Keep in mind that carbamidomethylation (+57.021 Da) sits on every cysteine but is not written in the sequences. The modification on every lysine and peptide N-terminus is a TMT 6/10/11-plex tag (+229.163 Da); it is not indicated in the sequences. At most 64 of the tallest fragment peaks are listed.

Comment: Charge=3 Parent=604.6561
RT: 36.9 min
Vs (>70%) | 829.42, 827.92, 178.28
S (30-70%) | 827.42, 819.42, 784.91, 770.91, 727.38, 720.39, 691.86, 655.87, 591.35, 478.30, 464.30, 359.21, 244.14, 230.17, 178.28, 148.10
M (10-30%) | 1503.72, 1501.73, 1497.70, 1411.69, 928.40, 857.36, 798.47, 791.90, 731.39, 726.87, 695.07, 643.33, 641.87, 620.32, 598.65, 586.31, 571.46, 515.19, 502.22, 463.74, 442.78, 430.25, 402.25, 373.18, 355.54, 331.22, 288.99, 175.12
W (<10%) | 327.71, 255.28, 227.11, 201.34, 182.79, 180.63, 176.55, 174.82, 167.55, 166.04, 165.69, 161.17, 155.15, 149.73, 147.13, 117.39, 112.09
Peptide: EAPKAPEEEES(-18.01)R [90%]
Modified residues: dehydration on S11
Formula: C72[13C]8H128N18[15N]2O27
Precursor error: -0.1 ppm
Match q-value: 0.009
What each peak is: 655.87 = b8(2+), 591.35 = b7(2+), 244.14 = y2, 478.30 = b5(2+), 720.39 = b9(2+), 359.21 = b1, 691.86 = y10(2+), 230.17 = tag ion, 727.38 = y11(2+), 784.91 = b10(2+), 819.42 = b11(2+), 857.36 = y7, 442.78 = b4(2+), 175.12 = y1, 928.40 = y8, 373.18 = y3, 331.22 = a1, 502.22 = y4, 402.25 = a2, 598.65 = precursor-H2O(3+), 430.25 = b2, 643.33 = y9(2+), 227.11 = y2-NH3, 112.09 = Imm-R-NH3

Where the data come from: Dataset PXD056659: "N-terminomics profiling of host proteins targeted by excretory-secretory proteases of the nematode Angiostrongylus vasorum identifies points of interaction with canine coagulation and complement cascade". Species listed for the study: Canis lupus familiaris and Angiostrongylus vasorum. The digest was prepared with trypsin. Tandem mass spectra were obtained on Orbitrap Fusion Lumos by means of HCD fragmentation.